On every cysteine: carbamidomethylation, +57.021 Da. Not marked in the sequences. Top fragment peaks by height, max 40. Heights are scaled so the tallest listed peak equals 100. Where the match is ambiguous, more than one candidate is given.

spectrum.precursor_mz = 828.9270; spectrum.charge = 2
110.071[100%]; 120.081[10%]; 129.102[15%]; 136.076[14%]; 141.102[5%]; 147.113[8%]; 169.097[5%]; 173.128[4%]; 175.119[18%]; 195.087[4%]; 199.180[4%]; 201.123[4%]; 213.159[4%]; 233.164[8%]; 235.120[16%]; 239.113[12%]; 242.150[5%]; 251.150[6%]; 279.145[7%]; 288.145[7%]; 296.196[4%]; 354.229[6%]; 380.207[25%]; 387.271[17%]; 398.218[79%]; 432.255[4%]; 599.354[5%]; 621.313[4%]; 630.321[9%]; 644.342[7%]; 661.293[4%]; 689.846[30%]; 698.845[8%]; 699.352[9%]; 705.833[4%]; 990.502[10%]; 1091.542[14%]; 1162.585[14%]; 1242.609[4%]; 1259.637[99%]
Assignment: FIHPATGGYNPDLVR (0.99)
Modified residues: none | Precursor error: -1.5 ppm | Explained intensity: 84% | Bonds covered: 8 of 14 | Protein match: Filamin-B (FLNB, O75369) | Protein positions: 635-649 | Precursor neutral mass: 1655.839 Da | Order taken from the database: F1-I2, G7-N10, P11-D12, L13-V14
Identified fragments: 110.07 is immonium H, 120.08 is immonium F, 136.08 is immonium Y, 141.10 is int PA-CO, 169.10 is int PA, 175.12 is y1, 213.16 is int LV, 233.16 is a2, 235.12 is int HP, 251.15 is int IH, 380.21 is b3-H2O, 387.27 is y3, 398.22 is b3, 599.35 is y5, 621.31 is y12-H2O(2+), 630.32 is y12(2+), 689.85 is y13-H2O(2+), 698.85 is y13(2+), 699.35 is y13(2+) 13C, 990.50 is y9, 1091.54 is y10, 1162.59 is y11, 1242.61 is y12-NH3, 1259.64 is y12

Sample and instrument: Sample: Homo sapiens. The sample: run type: fraction series; strain: HCCLM3; material: cells; health: hepatocellular carcinoma; method: Q Exactive, data-dependent LC-MS/MS. How were the ions fragmented? By HCD.